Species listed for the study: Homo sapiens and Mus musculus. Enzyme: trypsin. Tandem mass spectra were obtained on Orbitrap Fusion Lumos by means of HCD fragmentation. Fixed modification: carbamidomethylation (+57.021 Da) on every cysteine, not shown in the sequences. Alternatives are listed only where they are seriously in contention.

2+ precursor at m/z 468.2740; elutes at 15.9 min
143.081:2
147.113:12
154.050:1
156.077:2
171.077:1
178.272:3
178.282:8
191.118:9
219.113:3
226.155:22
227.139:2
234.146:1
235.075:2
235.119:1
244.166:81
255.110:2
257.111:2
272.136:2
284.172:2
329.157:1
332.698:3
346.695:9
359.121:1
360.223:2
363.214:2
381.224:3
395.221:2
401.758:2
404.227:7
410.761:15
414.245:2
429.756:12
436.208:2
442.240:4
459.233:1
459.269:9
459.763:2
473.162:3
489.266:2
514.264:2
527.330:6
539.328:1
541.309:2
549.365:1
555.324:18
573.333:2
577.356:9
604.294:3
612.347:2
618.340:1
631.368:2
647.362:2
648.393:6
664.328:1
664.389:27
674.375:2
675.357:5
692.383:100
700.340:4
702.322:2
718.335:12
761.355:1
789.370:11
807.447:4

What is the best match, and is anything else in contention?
{"DRGILHPK": 0.99}

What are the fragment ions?
147.11 -> y1, 244.17 -> y2, 381.22 -> y3, 410.76 -> y7++, 272.14 -> b2, 329.16 -> b3, 442.24 -> b4, 555.32 -> b5, 692.38 -> b6, 346.70 -> b6++, 395.22 -> b7++, 226.16 -> y2-H2O, 227.14 -> y2-NH3, 363.21 -> y3-H2O, 255.11 -> b2-NH3, 674.38 -> b6-H2O, 675.36 -> b6-NH3, 414.25 -> a4, 527.33 -> a5, 664.39 -> a6, 459.27 -> prec-H2O++, 459.76 -> prec-NH3++, 235.12 -> int HP

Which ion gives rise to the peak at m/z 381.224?
m/z 381.224 corresponds to y3, i.e. the last 3 residues (HPK), charge 1+.

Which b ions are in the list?
b2, b3, b4, b5, b6 and b7.

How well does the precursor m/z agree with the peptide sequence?
We calculate m/z 468.2747, so the error is -1.5 ppm.

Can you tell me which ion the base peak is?
m/z 692.383 is identified as b6, representing the first 6 residues (DRGILH), charge 1+.